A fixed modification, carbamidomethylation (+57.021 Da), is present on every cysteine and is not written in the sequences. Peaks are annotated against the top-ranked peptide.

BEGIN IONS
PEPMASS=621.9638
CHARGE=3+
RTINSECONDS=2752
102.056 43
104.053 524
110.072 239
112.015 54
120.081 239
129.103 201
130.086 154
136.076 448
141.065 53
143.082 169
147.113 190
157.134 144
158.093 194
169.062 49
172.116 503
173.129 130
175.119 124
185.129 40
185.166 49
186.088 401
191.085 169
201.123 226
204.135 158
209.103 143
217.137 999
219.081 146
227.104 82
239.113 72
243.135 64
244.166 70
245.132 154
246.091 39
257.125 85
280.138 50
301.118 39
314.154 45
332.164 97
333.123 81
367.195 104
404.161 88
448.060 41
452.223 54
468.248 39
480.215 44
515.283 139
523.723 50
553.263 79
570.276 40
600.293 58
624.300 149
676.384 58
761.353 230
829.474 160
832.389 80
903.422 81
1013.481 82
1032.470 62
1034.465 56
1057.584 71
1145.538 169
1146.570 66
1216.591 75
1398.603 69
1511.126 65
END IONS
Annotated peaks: y1 +K (147.113), y2 +G (204.135), y3 +Y (367.195), y5 +GE (553.263), y6 +A (624.300), y7 +H (761.353), y8 +A (832.389), y9 +A (903.422), y9++ (452.223), y11 +IE (1145.538), y12 +A (1216.591), b2 +ML (245.132), b3 +S (332.164), b10 (1032.470), y1-H2O (129.103), y1-NH3 (130.086), y12-NH3++ (600.293), b3-H2O (314.154), a2 (217.137), int(AA) (143.082), int(AI-CO) (157.134), int(NA-CO) (158.093), int(LS-CO) (173.129), int(AI) (185.129), int(NA) (186.088), int(SM-CO) (191.085), int(LS) (201.123), int(AH) (209.103), int(SM) (219.081), int(IE) (243.135), int(MN) (246.091), int(NAA) (257.125), int(AAH) (280.138), int(SMN) (333.123), int(SMNA) (404.161), immonium E (102.056), immonium M (104.053), immonium H (110.072), immonium Y (136.076)
Possible identities:
* MLSMNAAIEAAHAGEYGK [0.99]
Modifications: none | Formula: C79H126N22O26S2 | Monoisotopic mass: 1862.8655 Da | Explained intensity: 74% | Bond coverage: 12 of 17 | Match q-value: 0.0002 | Neutral mass: 1862.870 Da | Order not shown by the fragments: M1-L2, M4-A6, I8-E9, G14-E15

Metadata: Conditions of this sample: organism: Treponema pedis; material: cell pellet. Digestion protease: trypsin. Spectra were acquired on Q Exactive.